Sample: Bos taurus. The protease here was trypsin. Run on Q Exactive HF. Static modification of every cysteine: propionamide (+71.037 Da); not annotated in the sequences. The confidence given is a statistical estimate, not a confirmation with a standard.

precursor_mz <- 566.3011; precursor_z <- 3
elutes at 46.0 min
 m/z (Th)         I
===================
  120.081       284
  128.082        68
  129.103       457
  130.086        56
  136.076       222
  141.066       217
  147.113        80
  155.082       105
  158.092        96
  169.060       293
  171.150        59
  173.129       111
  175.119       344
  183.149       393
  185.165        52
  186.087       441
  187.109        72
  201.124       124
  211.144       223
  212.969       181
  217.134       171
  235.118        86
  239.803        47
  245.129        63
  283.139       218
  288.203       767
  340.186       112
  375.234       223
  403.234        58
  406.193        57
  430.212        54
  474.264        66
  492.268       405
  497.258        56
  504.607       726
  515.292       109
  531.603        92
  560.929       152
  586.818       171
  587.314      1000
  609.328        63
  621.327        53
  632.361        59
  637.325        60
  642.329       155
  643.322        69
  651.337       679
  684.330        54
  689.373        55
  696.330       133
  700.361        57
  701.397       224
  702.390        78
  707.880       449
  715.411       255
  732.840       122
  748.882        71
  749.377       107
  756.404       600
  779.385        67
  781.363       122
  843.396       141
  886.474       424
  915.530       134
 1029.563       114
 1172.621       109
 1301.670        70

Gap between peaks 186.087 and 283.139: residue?
The distance between the peaks is 97.052, which fits the residue mass of proline (P), 97.053.

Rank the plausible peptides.
ANPLEE[+14.0157]NSLKPDSLR (fairly confident, 90%)

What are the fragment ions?
587.314 is y5+, 288.203 is y2+, 504.607 is y13+++, 651.337 is y11++, 756.404 is y13++, 707.880 is y12++, 186.087 is b2+, 183.149 is int(PL-CO), 175.119 is y1+, 169.060 is b2-NH3+, 715.411 is y6+, 375.234 is y3+, 211.144 is int(PL), 283.139 is b3+, 586.818 is y10++, 642.329 is y11-H2O++, 915.530 is y8+, 201.124 is int(SL), 1029.563 is y9+, 340.186 is int(PLE), 173.129 is int(SL-CO), 515.292 is y9++, 1172.621 is y10+, 158.092 is a2+, 1301.670 is y11+